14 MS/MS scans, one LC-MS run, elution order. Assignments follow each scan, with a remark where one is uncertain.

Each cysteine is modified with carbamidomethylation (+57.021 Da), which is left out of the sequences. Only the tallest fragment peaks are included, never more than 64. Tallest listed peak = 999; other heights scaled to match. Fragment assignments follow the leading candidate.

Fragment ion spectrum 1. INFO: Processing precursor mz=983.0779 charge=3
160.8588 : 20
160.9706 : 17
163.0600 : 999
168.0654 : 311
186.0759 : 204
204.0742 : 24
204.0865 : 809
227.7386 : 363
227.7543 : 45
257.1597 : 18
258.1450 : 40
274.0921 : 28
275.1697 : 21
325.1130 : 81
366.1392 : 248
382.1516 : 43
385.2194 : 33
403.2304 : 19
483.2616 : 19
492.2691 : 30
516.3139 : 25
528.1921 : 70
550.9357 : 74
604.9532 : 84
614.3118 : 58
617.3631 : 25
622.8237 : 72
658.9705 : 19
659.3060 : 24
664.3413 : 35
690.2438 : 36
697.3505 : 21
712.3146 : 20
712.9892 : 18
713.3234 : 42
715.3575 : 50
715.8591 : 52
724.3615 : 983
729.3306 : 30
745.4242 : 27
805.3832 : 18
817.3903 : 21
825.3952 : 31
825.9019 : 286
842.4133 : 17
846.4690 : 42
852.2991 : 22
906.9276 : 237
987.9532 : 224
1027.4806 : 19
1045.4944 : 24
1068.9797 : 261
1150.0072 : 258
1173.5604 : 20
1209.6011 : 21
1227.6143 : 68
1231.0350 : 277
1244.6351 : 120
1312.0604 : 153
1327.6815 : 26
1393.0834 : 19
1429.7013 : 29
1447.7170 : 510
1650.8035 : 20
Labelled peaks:
168.0654	ox HexNAc-2H2O
186.0759	ox HexNAc-H2O
204.0865	ox HexNAc
257.1597	y2-18
258.1450	y2-17
275.1697	y2
366.1392	ox HexHexNAc
382.1516	b3-17
385.2194	y3-18
403.2304	y3
483.2616	y8-18^2
492.2691	y8^2
516.3139	y4
528.1921	ox Hex2HexNAc
550.9357	Y2^3
604.9532	Y3^3
617.3631	y5
622.8237	Y0^2
658.9705	Y4^3
659.3060	Y4^3 M+1
712.3146	b6-17
712.9892	Y5^3
713.3234	Y5^3 M+1
724.3615	Y1^2
729.3306	b6
745.4242	y6
825.3952	b7-17
825.9019	Y2^2
842.4133	b7
846.4690	y7
906.9276	Y3^2
987.9532	Y4^2
1068.9797	Y5^2
1244.6351	Y0
1447.7170	Y1
1650.8035	Y2
Peptide candidates:
1. FNHTQTIQQK carrying about 1703 Da of N-glycan of unsettled composition 0.90
Precursor neutral mass: 2946.212 Da

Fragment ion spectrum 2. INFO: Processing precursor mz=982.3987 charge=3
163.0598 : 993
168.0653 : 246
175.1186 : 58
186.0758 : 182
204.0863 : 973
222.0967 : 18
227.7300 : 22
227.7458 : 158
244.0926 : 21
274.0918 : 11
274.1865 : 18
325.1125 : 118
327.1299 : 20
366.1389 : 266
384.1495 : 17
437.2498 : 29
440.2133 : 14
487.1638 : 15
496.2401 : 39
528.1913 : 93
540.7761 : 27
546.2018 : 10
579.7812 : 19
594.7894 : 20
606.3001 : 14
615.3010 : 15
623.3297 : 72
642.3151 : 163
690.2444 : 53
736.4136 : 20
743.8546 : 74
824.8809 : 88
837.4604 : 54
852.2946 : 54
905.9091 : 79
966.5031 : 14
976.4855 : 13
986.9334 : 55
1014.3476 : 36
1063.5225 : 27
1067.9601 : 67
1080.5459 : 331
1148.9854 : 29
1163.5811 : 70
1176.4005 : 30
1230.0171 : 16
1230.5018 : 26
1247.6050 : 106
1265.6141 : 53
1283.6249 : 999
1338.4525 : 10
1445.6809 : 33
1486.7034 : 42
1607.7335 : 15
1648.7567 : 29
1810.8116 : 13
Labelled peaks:
168.0653	ox HexNAc-2H2O
175.1186	y1
186.0758	ox HexNAc-H2O
204.0863	ox HexNAc
244.0926	b2
274.1865	y2
327.1299	b3-18
366.1389	ox HexHexNAc
437.2498	y3
440.2133	b4-18
496.2401	Y2^3
528.1913	ox Hex2HexNAc
540.7761	Y0^2
606.3001	y4-17
623.3297	y4
642.3151	Y1^2
736.4136	y5
743.8546	Y2^2
824.8809	Y3^2
837.4604	y6
905.9091	Y4^2
966.5031	y7
986.9334	Y5^2
1080.5459	Y0
1283.6249	Y1
1486.7034	Y2
1648.7567	Y3
1810.8116	Y4
Peptide candidates:
1. N(+1864.63)ETIWYVR 0.90
Mods: an N-glycan of composition HexNAc2Hex9 on N1; Formula: C120H189N15O69; Precursor mass error: +0.0 ppm; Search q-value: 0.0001; Precursor neutral mass: 2944.174 Da

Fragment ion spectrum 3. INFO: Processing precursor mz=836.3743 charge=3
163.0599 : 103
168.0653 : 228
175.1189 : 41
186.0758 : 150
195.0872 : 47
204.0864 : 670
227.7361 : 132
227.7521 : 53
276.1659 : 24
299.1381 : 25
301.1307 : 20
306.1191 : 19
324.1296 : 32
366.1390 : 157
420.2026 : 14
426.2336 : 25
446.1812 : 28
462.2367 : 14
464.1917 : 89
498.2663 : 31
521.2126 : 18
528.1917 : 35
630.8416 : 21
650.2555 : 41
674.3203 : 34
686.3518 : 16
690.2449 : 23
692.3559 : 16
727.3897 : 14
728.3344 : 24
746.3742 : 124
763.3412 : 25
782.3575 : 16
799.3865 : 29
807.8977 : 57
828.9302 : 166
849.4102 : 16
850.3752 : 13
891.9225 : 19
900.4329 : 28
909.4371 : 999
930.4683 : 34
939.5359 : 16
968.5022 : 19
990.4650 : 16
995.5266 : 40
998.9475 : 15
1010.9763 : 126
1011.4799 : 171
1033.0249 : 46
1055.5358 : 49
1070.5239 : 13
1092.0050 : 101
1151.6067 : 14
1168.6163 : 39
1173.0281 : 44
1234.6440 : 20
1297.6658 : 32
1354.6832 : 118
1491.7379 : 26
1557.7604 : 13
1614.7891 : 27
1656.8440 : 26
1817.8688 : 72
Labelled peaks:
168.0653	ox HexNAc-2H2O
175.1189	y1
186.0758	ox HexNAc-H2O
195.0872	internal-HG
204.0864	ox HexNAc
276.1659	y2
299.1381	a2
301.1307	internal-YH
306.1191	internal-HGE-18
324.1296	internal-HGE
366.1390	ox HexHexNAc
446.1812	b3-18
464.1917	b3
521.2126	b4
528.1917	ox Hex2HexNAc
650.2555	b5
674.3203	Y2^3
728.3344	Y3^3
763.3412	b6
782.3575	Y4^3
807.8977	Y0^2
850.3752	b7
909.4371	Y1^2
1010.9763	Y2^2
1011.4799	Y2^2 M+1
1092.0050	Y3^2
1151.6067	y10
1173.0281	Y4^2
1614.7891	Y0
1817.8688	Y1
Peptide candidates:
1. YYHGELSYLN(+892.32)VTR 0.90
Mods: an N-glycan of composition HexNAc2Hex3 on N10; Formula: C108H163N21O47; Precursor mass error: +0.0 ppm; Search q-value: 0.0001; Precursor neutral mass: 2506.101 Da

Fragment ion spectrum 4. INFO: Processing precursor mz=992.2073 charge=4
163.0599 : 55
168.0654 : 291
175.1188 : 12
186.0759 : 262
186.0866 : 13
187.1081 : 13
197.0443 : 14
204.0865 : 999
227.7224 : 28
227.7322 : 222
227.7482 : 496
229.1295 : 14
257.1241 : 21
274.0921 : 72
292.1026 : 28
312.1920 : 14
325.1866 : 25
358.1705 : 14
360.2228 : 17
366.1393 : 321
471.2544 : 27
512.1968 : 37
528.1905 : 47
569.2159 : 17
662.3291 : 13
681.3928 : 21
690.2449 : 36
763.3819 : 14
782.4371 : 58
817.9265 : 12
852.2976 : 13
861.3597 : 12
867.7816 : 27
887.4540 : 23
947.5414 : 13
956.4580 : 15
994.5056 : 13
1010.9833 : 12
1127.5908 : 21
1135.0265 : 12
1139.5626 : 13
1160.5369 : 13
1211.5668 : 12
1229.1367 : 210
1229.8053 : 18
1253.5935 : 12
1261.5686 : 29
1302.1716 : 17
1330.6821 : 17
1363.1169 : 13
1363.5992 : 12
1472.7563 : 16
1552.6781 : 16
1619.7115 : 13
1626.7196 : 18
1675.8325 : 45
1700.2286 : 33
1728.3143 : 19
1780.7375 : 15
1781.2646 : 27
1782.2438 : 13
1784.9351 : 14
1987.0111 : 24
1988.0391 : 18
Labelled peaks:
168.0654	ox HexNAc-2H2O
186.0759	ox HexNAc-H2O
204.0865	ox HexNAc
229.1295	internal-QQ-28
257.1241	internal-QQ
312.1920	internal-PLT
325.1866	b3-18
358.1705	internal-TQQ
366.1393	ox HexHexNAc
471.2544	b4
512.1968	ox HexHexNAcFuc
528.1905	ox Hex2HexNAc
662.3291	y5
681.3928	b6
763.3819	y6
782.4371	b7
887.4540	Y2^3
1127.5908	Y0^2
1229.1367	Y1^2
1302.1716	Y1+Fuc^2
1330.6821	Y2^2
1472.7563	y13
Peptide candidates:
1. ITQQPLTPASQVNLTCQVQK carrying about 1712 Da of N-glycan of unsettled composition 0.90
Precursor neutral mass: 3964.800 Da

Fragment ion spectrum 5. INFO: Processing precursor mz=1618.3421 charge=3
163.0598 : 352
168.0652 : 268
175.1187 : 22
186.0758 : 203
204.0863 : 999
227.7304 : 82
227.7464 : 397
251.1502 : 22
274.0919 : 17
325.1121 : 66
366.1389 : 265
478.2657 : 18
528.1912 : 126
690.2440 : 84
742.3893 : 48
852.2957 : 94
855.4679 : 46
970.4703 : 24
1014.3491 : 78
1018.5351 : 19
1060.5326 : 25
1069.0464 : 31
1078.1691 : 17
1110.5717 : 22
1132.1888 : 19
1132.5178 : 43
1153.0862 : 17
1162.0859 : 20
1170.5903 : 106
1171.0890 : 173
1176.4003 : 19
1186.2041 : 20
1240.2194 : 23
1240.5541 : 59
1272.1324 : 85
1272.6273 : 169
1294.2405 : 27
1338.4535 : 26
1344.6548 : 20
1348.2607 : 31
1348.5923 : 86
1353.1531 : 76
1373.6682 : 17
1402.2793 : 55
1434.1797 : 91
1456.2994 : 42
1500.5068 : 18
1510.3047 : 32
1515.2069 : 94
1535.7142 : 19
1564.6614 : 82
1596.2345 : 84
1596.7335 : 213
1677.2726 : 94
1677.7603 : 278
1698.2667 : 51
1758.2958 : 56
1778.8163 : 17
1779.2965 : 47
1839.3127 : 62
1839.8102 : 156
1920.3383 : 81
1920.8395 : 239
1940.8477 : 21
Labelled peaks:
168.0652	ox HexNAc-2H2O
175.1187	y1
186.0758	ox HexNAc-H2O
204.0863	ox HexNAc
274.0919	ox NeuAc-H2O
366.1389	ox HexHexNAc
528.1912	ox Hex2HexNAc
742.3893	b7
855.4679	b8
1018.5351	b9
1069.0464	Y1^2
1170.5903	Y2^2
1171.0890	Y2^2 M+1
Peptide candidates:
1. YGTALVHLYVNETLANR, glycosylated (about 2919 Da of glycan, composition uncertain) 0.90
Precursor neutral mass: 4852.004 Da

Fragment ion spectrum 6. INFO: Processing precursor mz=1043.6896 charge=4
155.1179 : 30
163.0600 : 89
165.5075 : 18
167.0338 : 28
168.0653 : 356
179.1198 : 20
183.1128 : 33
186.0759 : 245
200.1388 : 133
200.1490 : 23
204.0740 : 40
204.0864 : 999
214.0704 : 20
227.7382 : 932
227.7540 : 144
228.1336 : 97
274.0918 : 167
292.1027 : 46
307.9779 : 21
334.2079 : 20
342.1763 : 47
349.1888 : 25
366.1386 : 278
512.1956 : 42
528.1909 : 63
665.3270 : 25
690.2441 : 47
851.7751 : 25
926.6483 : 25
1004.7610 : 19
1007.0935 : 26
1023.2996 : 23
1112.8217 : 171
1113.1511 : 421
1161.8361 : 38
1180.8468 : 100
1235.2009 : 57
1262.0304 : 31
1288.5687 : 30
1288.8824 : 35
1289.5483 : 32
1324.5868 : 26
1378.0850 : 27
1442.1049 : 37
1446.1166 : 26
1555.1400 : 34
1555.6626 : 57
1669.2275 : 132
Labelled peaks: no ion series assigned
Peptide candidates: unidentified
Precursor neutral mass: 4170.729 Da

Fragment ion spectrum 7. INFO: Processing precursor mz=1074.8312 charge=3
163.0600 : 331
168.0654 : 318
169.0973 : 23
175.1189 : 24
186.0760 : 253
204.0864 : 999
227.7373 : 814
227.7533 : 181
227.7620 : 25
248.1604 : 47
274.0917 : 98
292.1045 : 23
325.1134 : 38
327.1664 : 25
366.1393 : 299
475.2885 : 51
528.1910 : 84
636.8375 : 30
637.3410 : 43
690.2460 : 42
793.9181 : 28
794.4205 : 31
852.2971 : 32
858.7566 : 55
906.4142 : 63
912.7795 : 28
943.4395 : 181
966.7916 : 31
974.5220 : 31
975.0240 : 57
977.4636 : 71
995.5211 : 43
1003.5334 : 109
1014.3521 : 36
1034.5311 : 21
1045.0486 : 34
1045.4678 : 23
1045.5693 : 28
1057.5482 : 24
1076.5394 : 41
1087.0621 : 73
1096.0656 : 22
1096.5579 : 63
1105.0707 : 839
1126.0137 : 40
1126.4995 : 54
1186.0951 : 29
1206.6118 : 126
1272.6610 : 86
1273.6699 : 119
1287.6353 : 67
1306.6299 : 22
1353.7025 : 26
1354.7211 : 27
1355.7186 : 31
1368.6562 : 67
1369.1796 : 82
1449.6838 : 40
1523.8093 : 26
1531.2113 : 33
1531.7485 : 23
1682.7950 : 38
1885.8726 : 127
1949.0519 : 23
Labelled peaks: no ion series assigned
Peptide candidates: no reliable match
Precursor neutral mass: 3221.472 Da

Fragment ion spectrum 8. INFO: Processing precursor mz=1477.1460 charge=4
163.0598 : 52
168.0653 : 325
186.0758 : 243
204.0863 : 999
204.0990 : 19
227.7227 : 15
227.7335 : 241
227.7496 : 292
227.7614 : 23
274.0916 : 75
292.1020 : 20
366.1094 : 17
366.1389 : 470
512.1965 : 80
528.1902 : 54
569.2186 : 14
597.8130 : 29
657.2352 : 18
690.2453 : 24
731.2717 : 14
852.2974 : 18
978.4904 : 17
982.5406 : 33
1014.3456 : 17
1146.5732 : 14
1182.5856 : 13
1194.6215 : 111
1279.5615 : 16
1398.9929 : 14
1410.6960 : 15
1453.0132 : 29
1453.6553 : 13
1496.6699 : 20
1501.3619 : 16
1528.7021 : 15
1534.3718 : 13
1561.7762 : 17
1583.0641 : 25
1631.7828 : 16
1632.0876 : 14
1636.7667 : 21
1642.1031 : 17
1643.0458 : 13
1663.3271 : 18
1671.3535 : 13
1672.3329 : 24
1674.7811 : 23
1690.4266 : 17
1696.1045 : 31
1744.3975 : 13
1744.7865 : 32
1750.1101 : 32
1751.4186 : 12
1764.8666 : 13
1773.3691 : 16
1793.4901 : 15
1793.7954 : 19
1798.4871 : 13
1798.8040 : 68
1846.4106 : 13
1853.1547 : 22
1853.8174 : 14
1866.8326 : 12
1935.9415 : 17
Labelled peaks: no ion series assigned
Peptide candidates: unassigned
Precursor neutral mass: 5904.555 Da

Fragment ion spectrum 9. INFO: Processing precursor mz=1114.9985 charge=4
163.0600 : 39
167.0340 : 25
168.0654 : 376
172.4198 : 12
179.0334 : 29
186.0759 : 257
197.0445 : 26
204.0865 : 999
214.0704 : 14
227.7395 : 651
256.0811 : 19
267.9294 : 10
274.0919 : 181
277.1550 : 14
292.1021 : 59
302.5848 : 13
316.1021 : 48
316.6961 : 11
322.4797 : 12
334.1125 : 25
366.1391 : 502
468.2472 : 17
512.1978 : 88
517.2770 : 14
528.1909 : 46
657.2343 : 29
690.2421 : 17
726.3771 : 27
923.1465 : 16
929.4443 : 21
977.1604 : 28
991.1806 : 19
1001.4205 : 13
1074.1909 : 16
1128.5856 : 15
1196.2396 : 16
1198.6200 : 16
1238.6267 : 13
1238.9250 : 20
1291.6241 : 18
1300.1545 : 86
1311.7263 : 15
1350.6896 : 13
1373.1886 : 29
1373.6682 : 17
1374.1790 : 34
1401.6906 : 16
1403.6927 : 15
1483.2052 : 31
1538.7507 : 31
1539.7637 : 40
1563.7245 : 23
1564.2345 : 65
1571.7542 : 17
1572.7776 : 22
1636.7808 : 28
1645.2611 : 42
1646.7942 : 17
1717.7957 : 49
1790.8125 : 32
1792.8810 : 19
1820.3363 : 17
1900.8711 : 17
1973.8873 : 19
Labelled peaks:
168.0654	ox HexNAc-2H2O
186.0759	ox HexNAc-H2O
204.0865	ox HexNAc
274.0919	ox NeuAc-H2O
277.1550	b2
292.1021	ox NeuAc
366.1391	ox HexHexNAc
468.2472	y4
512.1978	ox HexHexNAcFuc
528.1909	ox Hex2HexNAc
657.2343	ox HexHexNAcNeuAc
929.4443	b7
1198.6200	b10
1300.1545	Y1^2
1311.7263	b11
1350.6896	y13-18
1373.1886	Y1+Fuc^2
1401.6906	Y2^2
1563.7245	Y4^2
1564.2345	Y4^2 M+1
Peptide candidates:
1. YIITWDHVVALSN(+2059.73)ESTVTGYK at M+1 0.90
Mods: an N-glycan of composition HexNAc4Hex5Fuc1NeuAc1 on N13; Formula: C189H295N31O91; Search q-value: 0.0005; Precursor neutral mass: 4455.965 Da (M+1 peak)

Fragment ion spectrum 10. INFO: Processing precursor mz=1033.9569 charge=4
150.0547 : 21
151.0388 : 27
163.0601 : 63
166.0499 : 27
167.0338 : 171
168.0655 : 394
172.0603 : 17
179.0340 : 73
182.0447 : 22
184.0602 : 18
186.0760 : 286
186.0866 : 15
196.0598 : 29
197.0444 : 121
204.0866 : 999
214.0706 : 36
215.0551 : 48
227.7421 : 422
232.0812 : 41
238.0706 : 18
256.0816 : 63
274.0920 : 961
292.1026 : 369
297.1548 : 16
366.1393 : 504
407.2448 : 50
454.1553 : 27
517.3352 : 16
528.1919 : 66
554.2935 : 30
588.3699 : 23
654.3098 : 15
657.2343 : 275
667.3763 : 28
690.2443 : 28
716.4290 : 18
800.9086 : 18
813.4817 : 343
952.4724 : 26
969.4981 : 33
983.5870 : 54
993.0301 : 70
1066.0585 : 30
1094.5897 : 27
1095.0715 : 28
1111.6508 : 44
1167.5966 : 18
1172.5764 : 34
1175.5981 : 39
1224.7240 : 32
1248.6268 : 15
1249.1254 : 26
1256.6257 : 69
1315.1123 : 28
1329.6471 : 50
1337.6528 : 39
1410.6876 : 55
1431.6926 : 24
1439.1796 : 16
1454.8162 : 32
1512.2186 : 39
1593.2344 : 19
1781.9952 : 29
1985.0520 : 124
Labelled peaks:
168.0655	ox HexNAc-2H2O
186.0760	ox HexNAc-H2O
186.0866	internal-QG
204.0866	ox HexNAc
274.0920	ox NeuAc-H2O
292.1026	ox NeuAc
297.1548	internal-PGAA
366.1393	ox HexHexNAc
407.2448	y9^2
517.3352	y5
528.1919	ox Hex2HexNAc
588.3699	y6
654.3098	b6-17
657.2343	ox HexHexNAcNeuAc
716.4290	y8
813.4817	y9
952.4724	b9-17
969.4981	b9
983.5870	y11
993.0301	Y1^2
1066.0585	Y1+Fuc^2
1111.6508	y12
1167.5966	Y2+Fuc^2
1175.5981	Y3^2
1224.7240	y13
1248.6268	b13-17
1256.6257	Y4^2
1337.6528	Y5^2
1454.8162	y15
1985.0520	Y1
Peptide candidates:
1. NN(+2350.83)VTEIQGIPGAASGLIK 0.90
Mods: an N-glycan of composition HexNAc4Hex5Fuc1NeuAc2 on N2; Formula: C167H278N28O91; Precursor mass error: -0.0 ppm; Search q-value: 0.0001; Precursor neutral mass: 4131.798 Da

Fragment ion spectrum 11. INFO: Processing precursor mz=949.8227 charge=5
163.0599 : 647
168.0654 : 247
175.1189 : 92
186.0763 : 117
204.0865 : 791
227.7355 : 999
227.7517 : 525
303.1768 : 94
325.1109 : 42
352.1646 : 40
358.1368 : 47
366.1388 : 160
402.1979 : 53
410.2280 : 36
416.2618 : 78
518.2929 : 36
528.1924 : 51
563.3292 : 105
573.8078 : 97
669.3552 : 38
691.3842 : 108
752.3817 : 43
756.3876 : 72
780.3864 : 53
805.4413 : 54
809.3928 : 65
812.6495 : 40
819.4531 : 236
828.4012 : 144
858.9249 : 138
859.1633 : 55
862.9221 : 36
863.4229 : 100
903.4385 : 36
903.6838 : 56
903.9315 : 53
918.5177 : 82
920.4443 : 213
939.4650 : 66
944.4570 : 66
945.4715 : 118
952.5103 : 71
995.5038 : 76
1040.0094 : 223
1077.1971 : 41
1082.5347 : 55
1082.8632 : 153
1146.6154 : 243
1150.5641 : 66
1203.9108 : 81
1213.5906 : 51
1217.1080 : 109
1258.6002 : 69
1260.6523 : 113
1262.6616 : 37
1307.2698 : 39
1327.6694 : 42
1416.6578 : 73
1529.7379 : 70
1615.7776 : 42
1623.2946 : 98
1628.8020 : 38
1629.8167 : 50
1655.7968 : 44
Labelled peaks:
168.0654	ox HexNAc-2H2O
175.1189	y1
186.0763	ox HexNAc-H2O
204.0865	ox HexNAc
303.1768	y2
358.1368	internal-NNE
366.1388	ox HexHexNAc
410.2280	y6^2
416.2618	y3
528.1924	ox Hex2HexNAc
563.3292	y4
573.8078	y9^2
691.3842	y5
752.3817	y12^2
780.3864	b8
809.3928	y13^2
819.4531	y6
858.9249	y14^2
862.9221	Y2^4
863.4229	b9-18
903.4385	Y3^4
903.6838	Y3^4 M+1
903.9315	Y3^4 M+2
918.5177	y7
920.4443	b10-18
1082.5347	Y1^3
1082.8632	Y1^3 M+1
1146.6154	y9
1213.5906	b12
1260.6523	y10
1623.2946	Y1^2
Peptide candidates:
1. VMHGGAN(+1702.58)ITGFQIVNNENPMVQQFIQR 0.90
Mods: an N-glycan of composition HexNAc2Hex8 on N7; Formula: C196H314N42O89S2; Precursor mass error: -0.1 ppm; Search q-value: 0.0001; Precursor neutral mass: 4744.077 Da

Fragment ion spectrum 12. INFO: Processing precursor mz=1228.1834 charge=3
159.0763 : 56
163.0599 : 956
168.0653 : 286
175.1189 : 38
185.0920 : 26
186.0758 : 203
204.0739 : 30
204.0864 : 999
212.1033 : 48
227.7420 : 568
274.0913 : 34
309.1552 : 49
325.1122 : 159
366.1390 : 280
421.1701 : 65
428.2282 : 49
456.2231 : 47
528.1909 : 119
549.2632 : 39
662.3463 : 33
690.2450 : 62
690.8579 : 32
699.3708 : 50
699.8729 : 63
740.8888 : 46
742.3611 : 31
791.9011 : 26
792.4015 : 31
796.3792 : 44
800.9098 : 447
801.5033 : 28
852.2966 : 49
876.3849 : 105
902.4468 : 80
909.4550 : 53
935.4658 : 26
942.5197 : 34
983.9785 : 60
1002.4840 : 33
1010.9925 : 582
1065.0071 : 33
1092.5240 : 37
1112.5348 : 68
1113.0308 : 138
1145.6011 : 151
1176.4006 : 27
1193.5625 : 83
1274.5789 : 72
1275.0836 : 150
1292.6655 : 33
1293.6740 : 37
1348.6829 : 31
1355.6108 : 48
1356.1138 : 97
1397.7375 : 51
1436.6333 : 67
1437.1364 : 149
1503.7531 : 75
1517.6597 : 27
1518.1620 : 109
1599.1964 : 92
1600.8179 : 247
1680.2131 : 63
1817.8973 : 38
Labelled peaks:
159.0763	b2
168.0653	ox HexNAc-2H2O
175.1189	y1
186.0758	ox HexNAc-H2O
204.0864	ox HexNAc
212.1033	internal-PN
309.1552	internal-PPN
366.1390	ox HexHexNAc
421.1701	b4
456.2231	internal-PPNF
528.1909	ox Hex2HexNAc
690.8579	y12-17^2
699.3708	y12^2
699.8729	y12^2 M+1
876.3849	b8
909.4550	Y0^2
942.5197	y8
1010.9925	Y1^2
1112.5348	Y2^2
1113.0308	Y2^2 M+1
1193.5625	Y3^2
1274.5789	Y4^2
1275.0836	Y4^2 M+1
1355.6108	Y5^2
1356.1138	Y5^2 M+1
1397.7375	y12
1817.8973	Y0
Peptide candidates:
1. SAFDPPNFPICLLGN(+1864.63)R 0.90
Mods: an N-glycan of composition HexNAc2Hex9 on N15; Formula: C152H240N24O78S; Precursor mass error: +0.3 ppm; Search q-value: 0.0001; Precursor neutral mass: 3681.528 Da

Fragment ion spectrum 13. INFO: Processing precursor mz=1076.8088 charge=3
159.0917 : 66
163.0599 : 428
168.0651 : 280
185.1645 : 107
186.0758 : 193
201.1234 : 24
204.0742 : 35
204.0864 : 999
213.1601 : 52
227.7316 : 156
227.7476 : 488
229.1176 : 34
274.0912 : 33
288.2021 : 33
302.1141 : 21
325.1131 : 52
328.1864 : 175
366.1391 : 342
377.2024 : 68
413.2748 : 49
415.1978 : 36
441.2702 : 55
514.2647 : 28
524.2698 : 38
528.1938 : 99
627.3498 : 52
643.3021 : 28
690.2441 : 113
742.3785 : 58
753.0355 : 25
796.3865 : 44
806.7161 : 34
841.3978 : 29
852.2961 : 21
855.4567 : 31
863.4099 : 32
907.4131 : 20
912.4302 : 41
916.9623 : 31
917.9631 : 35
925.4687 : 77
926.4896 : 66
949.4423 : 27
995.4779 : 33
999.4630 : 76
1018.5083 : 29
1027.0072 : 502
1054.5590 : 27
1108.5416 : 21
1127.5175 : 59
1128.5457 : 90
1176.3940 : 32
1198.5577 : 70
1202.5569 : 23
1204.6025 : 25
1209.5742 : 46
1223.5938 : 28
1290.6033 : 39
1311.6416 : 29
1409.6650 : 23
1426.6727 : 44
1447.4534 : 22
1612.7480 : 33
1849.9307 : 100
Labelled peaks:
159.0917	imm W
168.0651	ox HexNAc-2H2O
185.1645	a2
186.0758	ox HexNAc-H2O
201.1234	internal-ID-28
204.0864	ox HexNAc
213.1601	b2
229.1176	internal-ID
302.1141	internal-WD
328.1864	b3
366.1391	ox HexHexNAc
377.2024	y3
413.2748	a4
415.1978	internal-DLW
441.2702	b4
524.2698	y4
528.1938	ox Hex2HexNAc
627.3498	b5
742.3785	b6
796.3865	y7
806.7161	Y3^3
855.4567	b7
907.4131	y8-17
925.4687	Y0^2
926.4896	b8
995.4779	y9
1027.0072	Y1^2
1054.5590	b9
1128.5457	Y2^2
1209.5742	Y3^2
1223.5938	y11
1290.6033	Y4^2
1409.6650	y12
1849.9307	Y0
Peptide candidates:
1. VIDLWDLAQSAN(+1378.48)FTEK 0.90
Mods: an N-glycan of composition HexNAc2Hex6 on N12; Formula: C136H214N22O67; Precursor mass error: +1.0 ppm; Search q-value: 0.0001; Precursor neutral mass: 3227.405 Da

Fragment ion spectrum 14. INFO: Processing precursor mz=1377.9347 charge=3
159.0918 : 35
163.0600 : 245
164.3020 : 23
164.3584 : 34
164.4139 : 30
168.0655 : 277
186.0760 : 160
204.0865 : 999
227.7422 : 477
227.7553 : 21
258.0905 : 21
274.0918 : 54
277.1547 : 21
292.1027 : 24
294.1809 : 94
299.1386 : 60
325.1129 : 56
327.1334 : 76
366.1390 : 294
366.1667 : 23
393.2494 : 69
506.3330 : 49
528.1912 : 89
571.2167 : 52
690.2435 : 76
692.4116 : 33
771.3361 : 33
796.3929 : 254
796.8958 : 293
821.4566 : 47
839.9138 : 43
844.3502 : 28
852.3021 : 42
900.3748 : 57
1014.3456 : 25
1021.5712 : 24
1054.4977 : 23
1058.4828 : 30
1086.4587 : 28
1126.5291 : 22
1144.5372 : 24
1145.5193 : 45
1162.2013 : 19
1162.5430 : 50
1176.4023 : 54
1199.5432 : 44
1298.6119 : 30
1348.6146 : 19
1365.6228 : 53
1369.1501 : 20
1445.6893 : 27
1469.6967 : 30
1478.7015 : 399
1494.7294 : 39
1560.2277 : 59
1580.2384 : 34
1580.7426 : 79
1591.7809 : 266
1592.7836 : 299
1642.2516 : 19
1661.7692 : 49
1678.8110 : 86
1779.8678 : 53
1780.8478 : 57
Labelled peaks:
159.0918	imm W
168.0655	ox HexNAc-2H2O
186.0760	ox HexNAc-H2O
204.0865	ox HexNAc
258.0905	internal-PC
277.1547	y2-17
294.1809	y2
299.1386	a2
327.1334	b2
366.1390	ox HexHexNAc
393.2494	y3
506.3330	y4
528.1912	ox Hex2HexNAc
571.2167	internal-PPCTD
692.4116	y5
796.3929	y13^2
796.8958	y13^2 M+1
821.4566	y6
839.9138	y14^2
844.3502	b7-17
1021.5712	y8
1058.4828	b9-17
1144.5372	b10-18
1145.5193	b10-17
1162.5430	b10
1478.7015	Y1^2
1494.7294	y12
1580.2384	Y2^2
1580.7426	Y2^2 M+1
1591.7809	y13
1592.7836	y13 M+1
1678.8110	y14
1779.8678	y15
Peptide candidates:
1. YYIYNGSLTSPPCTDTVEWIVFK carrying about 1378 Da of N-glycan of unsettled composition 0.90
Precursor neutral mass: 4130.782 Da

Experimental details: The digesting enzyme was trypsin. Peptides were fragmented with HCD.